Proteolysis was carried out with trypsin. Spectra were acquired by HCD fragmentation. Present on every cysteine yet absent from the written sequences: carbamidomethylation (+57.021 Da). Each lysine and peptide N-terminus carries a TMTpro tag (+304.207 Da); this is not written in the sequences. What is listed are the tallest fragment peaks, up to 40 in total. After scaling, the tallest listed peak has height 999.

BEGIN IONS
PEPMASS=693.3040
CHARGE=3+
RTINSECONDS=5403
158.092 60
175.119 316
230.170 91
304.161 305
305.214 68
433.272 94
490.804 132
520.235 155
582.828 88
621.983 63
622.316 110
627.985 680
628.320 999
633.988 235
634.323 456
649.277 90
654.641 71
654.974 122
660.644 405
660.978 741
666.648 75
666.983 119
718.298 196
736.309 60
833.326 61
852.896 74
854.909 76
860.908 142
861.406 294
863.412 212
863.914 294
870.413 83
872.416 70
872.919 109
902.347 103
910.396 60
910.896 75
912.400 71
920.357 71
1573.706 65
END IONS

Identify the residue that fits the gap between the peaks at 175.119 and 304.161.
The gap comes to 129.042. The residue that fits is glutamate (E), residue mass 129.043.

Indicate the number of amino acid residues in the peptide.
Residues: 11.

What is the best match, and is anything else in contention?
{"QKDS(+79.97)DS(+79.97)ESEER": "firm"}

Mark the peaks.
mz,ion
175.119,y1
304.161,y2
520.235,y4
649.277,y5
433.272,b1
490.804,b3²⁺
158.092,y1-NH3
718.298,y6-H3PO4
833.326,y7-H3PO4
582.828,b5-H3PO4²⁺
660.644,precursor-H3PO4³⁺
305.214,intact tag
660.978,precursor-H3PO4³⁺ isotope

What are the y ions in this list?
y1, y2, y4 and y5.

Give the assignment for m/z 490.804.
The m/z 490.804 peak is b3²⁺, meaning the first 3 residues (QKD), charge 2+.

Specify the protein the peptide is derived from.
Protein IWS1 homolog (IWS1, Q96ST2), residues 90 to 100.